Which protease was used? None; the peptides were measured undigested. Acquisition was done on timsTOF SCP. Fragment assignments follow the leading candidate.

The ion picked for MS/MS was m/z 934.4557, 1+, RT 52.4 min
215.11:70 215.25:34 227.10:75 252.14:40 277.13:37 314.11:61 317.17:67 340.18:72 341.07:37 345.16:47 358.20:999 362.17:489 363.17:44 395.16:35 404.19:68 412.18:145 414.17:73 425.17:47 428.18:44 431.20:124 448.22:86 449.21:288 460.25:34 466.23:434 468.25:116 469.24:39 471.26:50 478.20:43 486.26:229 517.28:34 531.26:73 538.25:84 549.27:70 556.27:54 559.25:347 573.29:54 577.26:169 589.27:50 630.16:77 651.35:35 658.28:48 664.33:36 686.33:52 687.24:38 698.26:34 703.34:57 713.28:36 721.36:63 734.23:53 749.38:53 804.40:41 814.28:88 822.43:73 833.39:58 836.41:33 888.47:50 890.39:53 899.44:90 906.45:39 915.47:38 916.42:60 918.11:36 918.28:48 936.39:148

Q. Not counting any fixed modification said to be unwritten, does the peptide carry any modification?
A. No, there is none to report.

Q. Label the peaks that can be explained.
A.
215.11  b2
227.10  PE internal
340.18  y3-18
345.16  FSQ-18 internal
358.20  y3
362.17  b3
363.17  FSQ internal
431.20  b4-18
449.21  b4
468.25  y4-18
486.26  y4
549.27  a5
556.27  y5-17
559.25  b5-18
573.29  y5
577.26  b5
703.34  y6-17

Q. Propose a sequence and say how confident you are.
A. DVFSQPEI - very strong, 99%

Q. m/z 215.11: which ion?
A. The m/z 215.11 peak is b2, meaning the first 2 residues (DV), charge 1+.

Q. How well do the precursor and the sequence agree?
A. With a calculated m/z of 934.4516, the error comes to +4.3 ppm.

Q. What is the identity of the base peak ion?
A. For m/z 358.20, the assignment is y3: the last 3 residues (PEI), charge 1+.